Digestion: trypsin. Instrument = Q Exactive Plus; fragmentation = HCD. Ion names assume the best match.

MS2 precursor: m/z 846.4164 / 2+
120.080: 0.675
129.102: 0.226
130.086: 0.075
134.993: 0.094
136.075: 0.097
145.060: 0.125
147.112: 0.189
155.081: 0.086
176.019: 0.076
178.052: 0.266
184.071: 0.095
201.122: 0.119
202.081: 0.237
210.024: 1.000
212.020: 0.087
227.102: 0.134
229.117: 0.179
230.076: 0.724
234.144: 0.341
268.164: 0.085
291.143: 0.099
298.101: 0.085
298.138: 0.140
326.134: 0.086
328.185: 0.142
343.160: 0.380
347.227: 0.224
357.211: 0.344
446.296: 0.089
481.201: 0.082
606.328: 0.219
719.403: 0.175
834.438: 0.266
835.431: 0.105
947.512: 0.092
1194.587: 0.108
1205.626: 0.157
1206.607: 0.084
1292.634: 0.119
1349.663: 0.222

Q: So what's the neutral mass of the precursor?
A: 1690.818 Da [(m/z − 1.00728) × 2].

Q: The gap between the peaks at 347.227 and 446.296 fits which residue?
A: Gap 99.069: valine (V), residue mass 99.068.

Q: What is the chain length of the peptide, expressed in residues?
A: 16 residues long.

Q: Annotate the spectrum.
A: y1-18 at 129.102, y1-17 at 130.086, int(GS) at 145.060, y1 at 147.112, int(IS) at 201.122, a2 at 202.081, int(DL) at 229.117, b2 at 230.076, y2 at 234.144, b3-17 at 326.134, b3 at 343.160, y3 at 347.227, y4 at 446.296, y5 at 606.328, y6 at 719.403, y7 at 834.438, y8 at 947.512, y11 at 1205.626, y12 at 1292.634, y13 at 1349.663

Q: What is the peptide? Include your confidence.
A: NDLGSGSNIDLC(cam)VISK
Probability correct: 99%

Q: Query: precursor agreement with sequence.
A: Error -0.8 ppm vs. calculated m/z 846.4171.

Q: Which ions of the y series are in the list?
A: y1, y2, y3, y4, y5, y6, y7, y8, y11, y12 and y13.